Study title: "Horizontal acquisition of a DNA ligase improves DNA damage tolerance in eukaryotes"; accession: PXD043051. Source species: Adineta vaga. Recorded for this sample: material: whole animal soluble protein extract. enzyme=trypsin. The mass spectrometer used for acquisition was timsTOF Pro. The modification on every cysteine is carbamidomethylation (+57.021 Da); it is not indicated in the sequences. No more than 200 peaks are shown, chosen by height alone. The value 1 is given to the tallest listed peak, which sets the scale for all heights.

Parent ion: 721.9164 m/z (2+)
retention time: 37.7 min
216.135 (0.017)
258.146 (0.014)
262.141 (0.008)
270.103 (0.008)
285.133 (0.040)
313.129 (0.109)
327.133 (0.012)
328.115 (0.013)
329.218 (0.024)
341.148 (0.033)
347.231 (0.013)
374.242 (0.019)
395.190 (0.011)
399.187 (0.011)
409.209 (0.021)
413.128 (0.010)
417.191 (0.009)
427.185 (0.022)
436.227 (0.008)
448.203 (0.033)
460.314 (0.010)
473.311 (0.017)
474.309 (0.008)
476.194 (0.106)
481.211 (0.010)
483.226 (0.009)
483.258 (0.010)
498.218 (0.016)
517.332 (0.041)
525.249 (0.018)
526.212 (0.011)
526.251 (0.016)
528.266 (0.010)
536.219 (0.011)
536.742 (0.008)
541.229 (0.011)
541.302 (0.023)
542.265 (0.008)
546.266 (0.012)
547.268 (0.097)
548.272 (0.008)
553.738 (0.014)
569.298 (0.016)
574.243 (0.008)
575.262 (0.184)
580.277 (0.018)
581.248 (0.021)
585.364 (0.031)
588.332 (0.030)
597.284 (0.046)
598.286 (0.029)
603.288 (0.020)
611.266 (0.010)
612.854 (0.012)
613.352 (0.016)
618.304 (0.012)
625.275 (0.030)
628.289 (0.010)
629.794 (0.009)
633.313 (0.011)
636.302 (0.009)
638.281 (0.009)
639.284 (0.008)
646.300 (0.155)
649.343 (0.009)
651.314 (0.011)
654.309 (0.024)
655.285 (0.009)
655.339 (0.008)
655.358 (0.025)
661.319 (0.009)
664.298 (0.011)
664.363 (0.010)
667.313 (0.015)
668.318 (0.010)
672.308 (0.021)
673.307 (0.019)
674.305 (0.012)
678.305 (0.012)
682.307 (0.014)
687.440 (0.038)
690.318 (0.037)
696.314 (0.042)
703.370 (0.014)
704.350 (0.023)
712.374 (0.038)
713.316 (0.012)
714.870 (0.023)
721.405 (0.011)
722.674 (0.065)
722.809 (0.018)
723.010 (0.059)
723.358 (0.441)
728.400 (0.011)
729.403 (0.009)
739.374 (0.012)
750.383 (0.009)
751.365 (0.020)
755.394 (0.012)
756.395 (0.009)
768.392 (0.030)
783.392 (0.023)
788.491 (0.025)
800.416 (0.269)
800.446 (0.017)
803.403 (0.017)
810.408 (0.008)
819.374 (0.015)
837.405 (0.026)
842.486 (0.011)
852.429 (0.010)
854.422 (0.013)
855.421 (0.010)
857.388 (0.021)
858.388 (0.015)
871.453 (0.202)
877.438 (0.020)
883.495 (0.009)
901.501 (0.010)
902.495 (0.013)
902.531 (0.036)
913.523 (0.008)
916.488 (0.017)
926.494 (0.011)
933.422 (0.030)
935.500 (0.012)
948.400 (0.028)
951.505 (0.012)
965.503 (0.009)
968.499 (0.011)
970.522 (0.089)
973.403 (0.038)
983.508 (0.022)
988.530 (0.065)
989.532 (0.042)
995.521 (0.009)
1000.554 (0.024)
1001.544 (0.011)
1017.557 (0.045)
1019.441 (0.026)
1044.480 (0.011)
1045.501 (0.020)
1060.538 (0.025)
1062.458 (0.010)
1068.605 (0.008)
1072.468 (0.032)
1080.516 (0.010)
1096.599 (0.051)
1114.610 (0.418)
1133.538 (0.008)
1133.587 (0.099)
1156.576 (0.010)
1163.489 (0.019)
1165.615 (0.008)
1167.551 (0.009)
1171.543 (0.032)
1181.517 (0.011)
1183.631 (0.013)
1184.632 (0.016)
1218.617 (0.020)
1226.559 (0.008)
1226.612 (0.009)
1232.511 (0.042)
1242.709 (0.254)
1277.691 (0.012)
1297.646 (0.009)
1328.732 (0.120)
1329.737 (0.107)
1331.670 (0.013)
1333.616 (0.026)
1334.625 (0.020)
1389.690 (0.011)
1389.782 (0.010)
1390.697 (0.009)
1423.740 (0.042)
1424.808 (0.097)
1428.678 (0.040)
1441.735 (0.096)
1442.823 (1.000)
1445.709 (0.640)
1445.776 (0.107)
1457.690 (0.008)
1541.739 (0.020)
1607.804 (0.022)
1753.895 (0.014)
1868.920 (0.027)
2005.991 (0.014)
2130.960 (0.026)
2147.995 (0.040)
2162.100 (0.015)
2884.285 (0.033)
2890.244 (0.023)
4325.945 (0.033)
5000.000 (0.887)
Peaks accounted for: 347.231 -> y3 | 460.314 -> y4 | 517.332 -> y5 | 687.440 -> y7 | 788.491 -> y8 | 902.531 -> y9 | 1017.557 -> y10 | 1114.610 -> y11 | 1242.709 -> y12 | 329.218 -> b3 | 541.302 -> b5 | 655.339 -> b6 | 926.494 -> b9 | 983.508 -> b10 | 1096.599 -> b11 | 1183.631 -> b12 | 612.854 -> y12-H2O^2+ | 965.503 -> b10-H2O | 483.258 -> b10-H2O^2+ | 1165.615 -> b12-H2O | 1068.605 -> a11 | 1442.823 -> precursor | 613.352 -> y12-H2O^2+ 13C | 1184.632 -> b12 13C
Hits:
  ISKPDNTGLGISIK, probability 90%
PTMs: none
Elemental formula: C63H111N17O21
Backbone bonds with an ion: 10 of 13
Measured neutral mass: 1441.818 Da